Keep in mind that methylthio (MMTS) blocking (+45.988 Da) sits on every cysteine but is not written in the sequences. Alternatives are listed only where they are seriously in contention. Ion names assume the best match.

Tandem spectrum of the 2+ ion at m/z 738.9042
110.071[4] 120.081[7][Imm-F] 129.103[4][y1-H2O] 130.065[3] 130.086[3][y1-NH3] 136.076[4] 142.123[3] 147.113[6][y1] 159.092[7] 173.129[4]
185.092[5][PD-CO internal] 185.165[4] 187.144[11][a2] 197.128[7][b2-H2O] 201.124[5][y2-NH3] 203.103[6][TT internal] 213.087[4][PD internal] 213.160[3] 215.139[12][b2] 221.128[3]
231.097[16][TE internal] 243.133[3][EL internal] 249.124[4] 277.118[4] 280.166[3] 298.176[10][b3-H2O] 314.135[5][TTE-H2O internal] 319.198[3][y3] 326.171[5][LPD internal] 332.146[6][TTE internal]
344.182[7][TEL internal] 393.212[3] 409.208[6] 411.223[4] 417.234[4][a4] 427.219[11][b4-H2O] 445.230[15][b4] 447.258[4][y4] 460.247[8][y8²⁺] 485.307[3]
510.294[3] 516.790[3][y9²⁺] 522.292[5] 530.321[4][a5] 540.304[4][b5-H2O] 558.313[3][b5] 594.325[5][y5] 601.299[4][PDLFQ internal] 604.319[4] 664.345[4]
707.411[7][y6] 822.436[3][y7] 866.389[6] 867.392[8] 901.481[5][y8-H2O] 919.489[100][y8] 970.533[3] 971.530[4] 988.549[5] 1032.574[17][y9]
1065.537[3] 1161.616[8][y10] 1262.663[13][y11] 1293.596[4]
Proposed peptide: LTTELPDLFQTAK, probability 99%
Mods: none; Molecular formula: C67H109N15O22; Precursor error: +4.5 ppm; Explained intensity: 76%; Cleavages seen: 10 of 12; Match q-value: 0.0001; Precursor neutral mass: 1475.794 Da

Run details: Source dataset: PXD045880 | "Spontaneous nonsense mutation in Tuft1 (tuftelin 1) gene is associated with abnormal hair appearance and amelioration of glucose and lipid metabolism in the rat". Species sampled: Rattus norvegicus. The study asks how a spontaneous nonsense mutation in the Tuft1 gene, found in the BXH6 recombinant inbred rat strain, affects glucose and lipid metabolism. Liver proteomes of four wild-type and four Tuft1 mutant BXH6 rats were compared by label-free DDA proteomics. Sample details: strain: BXH6 recombinant inbred; material: liver; genotype: Tuft1 nonsense mutant. Enzymatic digestion was performed using trypsin. Acquired on Orbitrap Exploris 480 with HCD.